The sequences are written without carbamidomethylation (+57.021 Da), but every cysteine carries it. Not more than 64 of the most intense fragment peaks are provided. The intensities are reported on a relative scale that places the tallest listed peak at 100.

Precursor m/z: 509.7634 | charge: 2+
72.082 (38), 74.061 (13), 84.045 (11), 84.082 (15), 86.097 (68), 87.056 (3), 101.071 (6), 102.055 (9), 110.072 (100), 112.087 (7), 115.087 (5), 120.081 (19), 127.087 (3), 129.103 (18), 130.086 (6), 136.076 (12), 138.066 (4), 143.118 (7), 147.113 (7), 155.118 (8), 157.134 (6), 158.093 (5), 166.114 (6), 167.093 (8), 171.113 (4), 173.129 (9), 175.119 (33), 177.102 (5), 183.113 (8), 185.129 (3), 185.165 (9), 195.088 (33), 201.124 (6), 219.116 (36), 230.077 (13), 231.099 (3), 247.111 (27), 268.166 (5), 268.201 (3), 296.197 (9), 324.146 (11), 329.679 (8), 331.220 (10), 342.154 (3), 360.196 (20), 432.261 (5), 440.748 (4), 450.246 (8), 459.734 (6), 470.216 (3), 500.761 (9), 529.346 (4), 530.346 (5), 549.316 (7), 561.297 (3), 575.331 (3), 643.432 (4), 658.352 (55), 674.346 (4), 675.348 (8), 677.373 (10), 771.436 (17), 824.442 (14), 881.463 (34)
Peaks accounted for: y1 +R (175.119) | y4 +AGF (450.246) | y5 +V (549.316) | y6 +Q (677.373) | y7 +F (824.442) | y8 +G (881.463) | b2 +HG (195.088) | b3 +F (342.154) | b4 +Q (470.216) | y1-NH3 (158.093) | b3-H2O (324.146) | a2 (167.093) | parent-H2O²⁺ (500.761) | imm V (72.082) | imm Q-NH3 (84.045) | imm Q (101.071) | imm H (110.072) | imm R-NH3 (112.087) | imm F (120.081)
Match: HGFQVAGFR
Est. probability: 99%
Alternative assignments: -
Chemical formula: C47H67N15O11
Monoisotopic mass: 1017.5144 Da
Intensity explained: 42%
Cleavages seen: 6 of 8
Precursor neutral mass: 1017.512 Da
Order not fixed by the main ion series: A6-F8

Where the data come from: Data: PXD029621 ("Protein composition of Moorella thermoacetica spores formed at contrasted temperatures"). The sample derives from Moorella thermoacetica ATCC 39073. Conditions of this sample: strain: ATCC 39073; material: spores; treatment: sporulation at 55 °C; medium: meat liver agar; extract: total spore protein extract. Proteolytic enzyme: trypsin. Acquisition details: instrument Exactive Plus, fragmentation HCD.